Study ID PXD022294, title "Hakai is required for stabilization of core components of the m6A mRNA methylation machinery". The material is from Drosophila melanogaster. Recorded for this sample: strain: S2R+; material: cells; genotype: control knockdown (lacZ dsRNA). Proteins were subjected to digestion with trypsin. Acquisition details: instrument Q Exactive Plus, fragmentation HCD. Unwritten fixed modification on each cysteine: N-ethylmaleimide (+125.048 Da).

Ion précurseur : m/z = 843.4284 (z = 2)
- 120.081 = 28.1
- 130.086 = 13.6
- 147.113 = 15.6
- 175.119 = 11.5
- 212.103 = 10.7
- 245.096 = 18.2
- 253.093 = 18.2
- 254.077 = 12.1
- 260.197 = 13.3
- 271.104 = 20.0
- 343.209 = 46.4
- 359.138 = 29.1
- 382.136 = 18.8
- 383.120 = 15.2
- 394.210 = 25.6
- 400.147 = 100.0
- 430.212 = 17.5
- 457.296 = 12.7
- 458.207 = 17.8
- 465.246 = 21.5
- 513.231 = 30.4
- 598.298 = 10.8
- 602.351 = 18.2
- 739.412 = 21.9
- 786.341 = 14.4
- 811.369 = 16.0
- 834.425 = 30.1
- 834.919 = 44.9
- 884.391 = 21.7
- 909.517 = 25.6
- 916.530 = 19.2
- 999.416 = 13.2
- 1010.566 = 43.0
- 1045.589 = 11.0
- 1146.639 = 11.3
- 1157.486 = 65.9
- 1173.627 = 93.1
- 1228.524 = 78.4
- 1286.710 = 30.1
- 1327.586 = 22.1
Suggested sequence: [Acetyl]-NNEIYTGIHGGEVIK [0.70]; or something else [0.30]
Peaks accounted for: 130.086: y1-NH3, 147.113: y1, 253.093: b2-H2O, 254.077: b2-NH3, 260.197: y2, 271.104: b2, 382.136: b3-H2O, 383.120: b3-NH3, 400.147: b3, 513.231: b4, 602.351: y6, 739.412: y7, 834.425: p-H2O 2+, 834.919: p-NH3 2+, 909.517: y9, 1010.566: y10, 1173.627: y11, 1286.710: y12, 1327.586: b12